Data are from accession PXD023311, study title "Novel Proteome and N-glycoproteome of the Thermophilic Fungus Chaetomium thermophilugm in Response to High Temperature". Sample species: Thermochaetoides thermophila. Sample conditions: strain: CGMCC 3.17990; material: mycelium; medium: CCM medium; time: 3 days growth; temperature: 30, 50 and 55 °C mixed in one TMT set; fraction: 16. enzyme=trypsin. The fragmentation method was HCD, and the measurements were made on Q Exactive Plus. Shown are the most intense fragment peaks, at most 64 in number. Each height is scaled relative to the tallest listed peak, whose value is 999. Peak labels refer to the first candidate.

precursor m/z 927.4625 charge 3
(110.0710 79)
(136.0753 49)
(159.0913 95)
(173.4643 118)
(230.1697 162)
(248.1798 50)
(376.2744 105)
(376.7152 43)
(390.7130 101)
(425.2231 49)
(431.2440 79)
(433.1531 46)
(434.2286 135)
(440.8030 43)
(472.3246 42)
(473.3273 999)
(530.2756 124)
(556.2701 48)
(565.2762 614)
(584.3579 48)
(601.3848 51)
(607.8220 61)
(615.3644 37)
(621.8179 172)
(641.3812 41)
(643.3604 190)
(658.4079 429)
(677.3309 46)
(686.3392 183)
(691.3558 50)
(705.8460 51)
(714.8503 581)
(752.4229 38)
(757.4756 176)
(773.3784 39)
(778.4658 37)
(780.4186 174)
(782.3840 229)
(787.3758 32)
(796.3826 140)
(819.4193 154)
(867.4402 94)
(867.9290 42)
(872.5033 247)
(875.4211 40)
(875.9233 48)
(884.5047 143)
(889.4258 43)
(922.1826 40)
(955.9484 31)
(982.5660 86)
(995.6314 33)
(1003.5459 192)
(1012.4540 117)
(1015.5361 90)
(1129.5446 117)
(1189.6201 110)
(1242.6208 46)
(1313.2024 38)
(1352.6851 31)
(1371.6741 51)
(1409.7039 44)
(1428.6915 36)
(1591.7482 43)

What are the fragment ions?
y1 +K(+229.16) at 376.2744 | y2 +P at 473.3273 | y3 +Q at 601.3848 | y4 +G at 658.4079 | y5 +V at 757.4756 | y6 +D at 872.5033 | y7 +M at 1003.5459 | y8 +W at 1189.6201 | y9 +Y at 1352.6851 | y10 +G at 1409.7039 | b3 +(+229.16)-DGQ at 530.2756 | b4 +L at 643.3604 | b5 +H at 780.4186 | b5^2 at 390.7130 | b6^2 +S at 434.2286 | b8 +FD at 1129.5446 | b8^2 at 565.2762 | b9 +L at 1242.6208 | b9^2 at 621.8179 | b10 +E at 1371.6741 | b10^2 at 686.3392 | b11 +G at 1428.6915 | b11^2 at 714.8503 | b12 +Y at 1591.7482 | b12^2 at 796.3826 | b13^2 +W at 889.4258 | b15^2 +MD at 1012.4540 | y3-NH3 at 584.3579 | y4-NH3 at 641.3812 | y13-NH3^2 at 875.4211 | b6-H2O^2 at 425.2231 | b8-H2O^2 at 556.2701 | b10-H2O^2 at 677.3309 | b11-H2O^2 at 705.8460 | b12-H2O^2 at 787.3758 | a4 at 615.3644 | a5 at 752.4229 | internal-WMD at 433.1531 | imm. H at 110.0710 | imm. Y at 136.0753 | imm. W at 159.0913 | cleaved tag at 230.1697 | y13-NH3^2 iso1 at 875.9233

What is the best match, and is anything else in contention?
#1 (+229.16)-DGQLHSFDLEGYWMDVGQPK(+229.16) [99%]
Apparently also in the isolation window: (+229.16)-SNPYQPVPDFLSNVDK(+229.16)FK(+229.16), 3+, precursor 928.18. Ions: b2 at 431.2440 | b4 at 691.3558 | b5 at 819.4193 | y4 at 995.6314 | b7 at 1015.5361